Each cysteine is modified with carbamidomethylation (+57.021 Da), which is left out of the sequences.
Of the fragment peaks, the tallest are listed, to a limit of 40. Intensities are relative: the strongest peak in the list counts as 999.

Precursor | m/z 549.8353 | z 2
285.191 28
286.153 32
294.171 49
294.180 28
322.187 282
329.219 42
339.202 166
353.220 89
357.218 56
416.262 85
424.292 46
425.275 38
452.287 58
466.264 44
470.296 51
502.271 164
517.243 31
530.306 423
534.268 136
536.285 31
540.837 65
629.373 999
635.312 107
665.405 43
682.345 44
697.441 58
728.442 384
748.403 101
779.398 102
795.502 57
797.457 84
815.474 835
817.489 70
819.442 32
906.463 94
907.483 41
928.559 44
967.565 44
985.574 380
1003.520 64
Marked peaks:
  416.262 y4+
  530.306 y5+
  629.373 y6+
  728.442 y7+
  815.474 y8+
  928.559 y9+
  985.574 y10+
  470.296 b5+
  286.153 y3-NH3+
  797.457 y8-H2O+
  967.565 y10-H2O+
  353.220 b4-H2O+
  452.287 b5-H2O+
  665.405 b7-H2O+
Rank 1: IGLSVVNLAGR
Est. probability: 0.99
PTMs: none
Chemical formula: C48H87N15O14
Monoisotopic mass: 1097.6557 Da
Share of listed intensity explained: 64%
Cleavages seen: 7 of 10
Source protein: Ferrichrome-iron receptor (CCNA_01856, A0A0H3C999)
Protein positions: 692-702
Observed mass: 1097.656 Da
Residues whose order the peaks leave open: L8-R11

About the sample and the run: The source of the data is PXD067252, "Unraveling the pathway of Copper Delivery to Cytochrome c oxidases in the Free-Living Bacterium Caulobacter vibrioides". Source organism: Caulobacter vibrioides NA1000. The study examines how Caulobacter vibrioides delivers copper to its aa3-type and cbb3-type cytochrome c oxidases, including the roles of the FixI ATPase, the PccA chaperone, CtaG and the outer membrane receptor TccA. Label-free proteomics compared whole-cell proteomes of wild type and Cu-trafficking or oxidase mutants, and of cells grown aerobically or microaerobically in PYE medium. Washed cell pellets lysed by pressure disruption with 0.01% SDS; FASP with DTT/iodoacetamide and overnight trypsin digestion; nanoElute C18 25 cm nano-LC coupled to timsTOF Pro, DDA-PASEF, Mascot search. The sample: strain: NA1000; material: whole cells. The peptides result from digestion with trypsin. Tandem mass spectra were obtained on timsTOF Pro.